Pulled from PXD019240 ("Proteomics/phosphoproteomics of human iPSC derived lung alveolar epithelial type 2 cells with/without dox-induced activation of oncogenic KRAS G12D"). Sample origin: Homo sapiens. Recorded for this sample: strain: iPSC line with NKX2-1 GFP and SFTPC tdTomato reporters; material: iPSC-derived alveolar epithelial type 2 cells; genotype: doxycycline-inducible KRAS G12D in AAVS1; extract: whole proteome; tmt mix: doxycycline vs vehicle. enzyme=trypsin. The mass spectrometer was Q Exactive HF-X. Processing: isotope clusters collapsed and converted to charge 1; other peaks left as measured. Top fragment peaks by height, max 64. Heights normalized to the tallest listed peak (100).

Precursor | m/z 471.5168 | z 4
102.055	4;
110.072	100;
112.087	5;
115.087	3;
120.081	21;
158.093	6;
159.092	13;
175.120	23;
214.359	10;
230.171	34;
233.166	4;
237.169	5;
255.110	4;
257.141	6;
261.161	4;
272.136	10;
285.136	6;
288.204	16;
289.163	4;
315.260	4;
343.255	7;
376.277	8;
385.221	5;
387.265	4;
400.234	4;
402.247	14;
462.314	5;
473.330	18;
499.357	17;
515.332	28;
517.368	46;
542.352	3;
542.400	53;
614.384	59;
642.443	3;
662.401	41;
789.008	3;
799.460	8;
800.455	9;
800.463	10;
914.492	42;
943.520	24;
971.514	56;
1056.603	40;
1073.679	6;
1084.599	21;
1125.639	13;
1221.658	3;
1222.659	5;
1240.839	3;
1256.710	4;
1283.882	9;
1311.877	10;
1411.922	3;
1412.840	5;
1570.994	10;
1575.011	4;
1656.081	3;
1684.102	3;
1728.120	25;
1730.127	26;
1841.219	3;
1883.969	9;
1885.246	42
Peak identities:
m/z 102.055: imm E
m/z 110.072: imm H
m/z 112.087: imm R-NH3
m/z 120.081: imm F
m/z 158.093: y1-NH3
m/z 175.120: y1
m/z 230.171: whole tag
m/z 233.166: internal-FL-CO
m/z 257.141: internal-HF-CO
m/z 261.161: internal-FL
m/z 272.136: y2-NH3
m/z 285.136: internal-HF
m/z 289.163: y2
m/z 315.260: a1
m/z 343.255: b1
m/z 385.221: y3-NH3
m/z 400.234: y6²⁺
m/z 402.247: y3
m/z 499.357: b2
m/z 515.332: y4
m/z 614.384: b3
m/z 662.401: y5
m/z 799.460: y6
m/z 800.455: b5
m/z 914.492: b6
m/z 943.520: a7
m/z 971.514: b7
m/z 1056.603: a8
m/z 1084.599: b8
m/z 1221.658: b9
Best match: [TMT6plex]-IRN[Deamidated]GENGIHFLLNR
ID confidence: 0.98
Other candidates: -
Theoretical neutral mass: 1882.0376 Da; Mass error: +0.3 ppm; Backbone bonds with an ion: 12 of 13; Precursor neutral mass: 1882.038 Da